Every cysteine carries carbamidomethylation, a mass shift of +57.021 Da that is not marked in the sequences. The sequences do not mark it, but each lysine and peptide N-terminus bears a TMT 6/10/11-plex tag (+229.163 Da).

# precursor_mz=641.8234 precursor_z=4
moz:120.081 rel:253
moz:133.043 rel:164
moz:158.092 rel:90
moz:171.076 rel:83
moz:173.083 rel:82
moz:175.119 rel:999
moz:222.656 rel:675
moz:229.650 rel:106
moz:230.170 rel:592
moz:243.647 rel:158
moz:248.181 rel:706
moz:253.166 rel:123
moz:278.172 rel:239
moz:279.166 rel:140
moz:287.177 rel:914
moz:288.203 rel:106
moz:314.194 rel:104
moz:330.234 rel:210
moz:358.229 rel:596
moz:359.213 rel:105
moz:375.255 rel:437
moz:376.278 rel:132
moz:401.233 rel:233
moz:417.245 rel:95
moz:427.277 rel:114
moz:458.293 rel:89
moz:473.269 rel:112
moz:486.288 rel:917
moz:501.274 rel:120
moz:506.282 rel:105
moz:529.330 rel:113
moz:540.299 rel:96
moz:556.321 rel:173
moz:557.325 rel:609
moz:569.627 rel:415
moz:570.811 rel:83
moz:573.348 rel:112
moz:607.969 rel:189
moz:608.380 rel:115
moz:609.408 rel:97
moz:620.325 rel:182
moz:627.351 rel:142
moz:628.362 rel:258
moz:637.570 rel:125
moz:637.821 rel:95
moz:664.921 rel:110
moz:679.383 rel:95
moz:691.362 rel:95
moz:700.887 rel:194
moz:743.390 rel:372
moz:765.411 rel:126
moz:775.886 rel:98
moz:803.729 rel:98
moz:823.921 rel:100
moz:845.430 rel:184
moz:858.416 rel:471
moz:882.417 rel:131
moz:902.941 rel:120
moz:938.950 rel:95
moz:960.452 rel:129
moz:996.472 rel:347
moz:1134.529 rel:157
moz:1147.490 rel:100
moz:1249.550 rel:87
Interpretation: QQAADDCEFLRAELDELRR, probability 99%
Modifications: only the fixed ones
Chemical formula: C104[13C]4H175N32[15N]O37S
Monoisotopic mass: 2563.2652 Da
Precursor mass error: -0.3 ppm
Matched intensity: 75%
Source protein: Huntingtin-interacting protein 1 (HIP1, O00291)
Interpreted peaks: 175.12 y(1)+, 222.66 y(3)++, 573.35 y(4)+, 287.18 y(4)++, 401.23 y(6)++, 501.27 y(8)++, 473.27 y(11)+++, 569.63 y(13)+++, 607.97 y(14)+++, 358.23 b(1)+, 486.29 b(2)+, 557.33 b(3)+, 628.36 b(4)+, 743.39 b(5)+, 858.42 b(6)+, 1147.49 b(8)+, 882.42 b(13)++, 938.95 b(14)++, 996.47 b(15)++, 158.09 y(1)-NH3+, 314.19 y(2)-NH3+, 427.28 y(3)-NH3+, 556.32 y(4)-NH3+, 278.17 y(4)-H2O++, 570.81 y(9)-NH3++, 627.35 y(10)-NH3++, 700.89 y(11)-NH3++, 765.41 y(12)-NH3++, 845.43 y(13)-NH3++, 902.94 y(14)-NH3++, 960.45 y(15)-NH3++, 540.30 b(3)-NH3+, 330.23 a(1)+, 458.29 a(2)+, 529.33 a(3)+, 637.57 p-NH3++++, 120.08 imm. F, 133.04 imm. C(cam), 230.17 tag ion, 637.82 p-NH3++++ M+1

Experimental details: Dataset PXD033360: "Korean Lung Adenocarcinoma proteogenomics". Taxon: Homo sapiens. Sample details: material: lung tissue; clinical group: never-smoker lung adenocarcinoma without EGFR or ALK alteration; extract: tryptic peptides, high-pH reversed-phase fraction, global proteome; fraction: 10. Proteolysis: trypsin. Acquisition: HCD on Q Exactive.